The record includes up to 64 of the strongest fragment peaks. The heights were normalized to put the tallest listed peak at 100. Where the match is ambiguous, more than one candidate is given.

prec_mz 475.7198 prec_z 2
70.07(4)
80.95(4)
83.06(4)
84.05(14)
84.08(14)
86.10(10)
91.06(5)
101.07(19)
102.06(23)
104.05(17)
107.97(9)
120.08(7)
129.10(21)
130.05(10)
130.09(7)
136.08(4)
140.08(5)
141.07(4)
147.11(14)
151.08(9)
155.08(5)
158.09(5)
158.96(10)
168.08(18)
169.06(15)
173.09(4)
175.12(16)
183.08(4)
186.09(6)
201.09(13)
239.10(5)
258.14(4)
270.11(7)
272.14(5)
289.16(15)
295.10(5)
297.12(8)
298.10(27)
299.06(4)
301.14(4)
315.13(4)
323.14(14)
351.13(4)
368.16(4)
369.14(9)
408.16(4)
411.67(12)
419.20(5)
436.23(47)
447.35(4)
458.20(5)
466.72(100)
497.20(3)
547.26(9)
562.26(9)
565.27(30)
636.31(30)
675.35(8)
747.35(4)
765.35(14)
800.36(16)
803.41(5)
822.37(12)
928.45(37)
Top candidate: QGEAEFNR
Conf.: secure
PTMs: none; Theoretical neutral mass: 949.4254 Da; Bonds covered: 7 of 7; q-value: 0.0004; Protein: Alpha-actinin-4 (ACTN4, O43707); Position in protein: 806-813; Observed mass: 949.425 Da; Order not shown by the fragments: none
Peak identities:
mz,ion
84.05,imm(E-H2O)
101.07,a1
102.06,imm(E)
120.08,imm(F)
158.09,a2
168.08,b2-H2O
169.06,b2-NH3
173.09,int EA-CO
175.12,y1
183.08,int EA-H2O
186.09,b2
201.09,int EA
272.14,y2-NH3
289.16,y2
297.12,b3-H2O
298.10,b3-NH3
315.13,b3
368.16,b4-H2O
369.14,b4-NH3
419.20,y3-NH3
436.23,y3
466.72,parent-H2O 2+
497.20,b5-H2O
547.26,y4-H2O
565.27,y4
636.31,y5
765.35,y6
822.37,y7

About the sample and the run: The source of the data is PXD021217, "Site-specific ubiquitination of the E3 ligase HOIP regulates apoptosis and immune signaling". Origin (species): Homo sapiens. Conditions of this sample: strain: HEK293T; material: cells; extract: GST-linear TUBE pulldown, in-gel tryptic digest. enzyme=trypsin. How were the spectra acquired? On Q Exactive, using HCD.